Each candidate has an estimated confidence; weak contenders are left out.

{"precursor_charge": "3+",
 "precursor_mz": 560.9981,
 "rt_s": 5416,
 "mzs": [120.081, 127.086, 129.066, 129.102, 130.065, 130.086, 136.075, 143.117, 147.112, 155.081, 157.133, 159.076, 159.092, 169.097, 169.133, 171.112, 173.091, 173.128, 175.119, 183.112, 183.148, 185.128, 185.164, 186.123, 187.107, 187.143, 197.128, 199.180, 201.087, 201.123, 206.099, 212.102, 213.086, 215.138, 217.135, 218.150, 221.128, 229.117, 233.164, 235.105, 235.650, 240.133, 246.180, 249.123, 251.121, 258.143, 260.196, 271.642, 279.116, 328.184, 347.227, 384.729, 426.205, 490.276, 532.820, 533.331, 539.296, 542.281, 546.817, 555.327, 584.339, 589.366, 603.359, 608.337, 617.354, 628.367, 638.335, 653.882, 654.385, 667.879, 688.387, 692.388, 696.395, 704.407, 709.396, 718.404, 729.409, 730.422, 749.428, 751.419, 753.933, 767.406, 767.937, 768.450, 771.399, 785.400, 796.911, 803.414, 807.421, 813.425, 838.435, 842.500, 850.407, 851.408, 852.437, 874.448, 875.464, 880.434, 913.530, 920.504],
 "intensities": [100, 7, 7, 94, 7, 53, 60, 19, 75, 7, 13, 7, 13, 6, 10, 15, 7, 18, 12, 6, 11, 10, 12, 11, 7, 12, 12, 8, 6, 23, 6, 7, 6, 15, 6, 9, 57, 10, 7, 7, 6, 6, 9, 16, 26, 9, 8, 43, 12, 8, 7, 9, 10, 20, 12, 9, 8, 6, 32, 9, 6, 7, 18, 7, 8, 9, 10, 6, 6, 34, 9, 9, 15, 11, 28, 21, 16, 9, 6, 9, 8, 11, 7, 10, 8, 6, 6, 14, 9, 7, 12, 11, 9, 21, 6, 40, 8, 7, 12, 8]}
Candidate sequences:
* RRNDLLPNLIETVK [0.99]
Precursor mass error: +2.5 ppm; Intensity explained: 35%; Backbone bonds with an ion: 9 of 13; Neutral mass: 1679.972 Da
Peak assignments: 129.102 y1-H2O | 147.112 y1 | 130.086 y1-NH3 | 271.642 b4++ | 667.879 b11++ | 546.817 b9++ | 709.396 b12-H2O++ | 718.404 b12++ | 490.276 b8++ | 603.359 b10++ | 913.530 y8 | 638.335 b5-NH3 | 768.450 b6 | 246.180 y2 | 384.729 b6++ | 751.419 b6-NH3 | 555.327 prec-NH3+++ | 753.933 y13-H2O++ | 328.184 b5++ | 767.937 b13++ | 347.227 y3 | 542.281 b4

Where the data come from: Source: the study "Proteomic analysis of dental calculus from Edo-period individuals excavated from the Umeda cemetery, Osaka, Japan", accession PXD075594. The sample: organism: Homo sapiens; material: dental calculus (archaeological). Protease: trypsin. Instrument: Q Exactive Plus, HCD.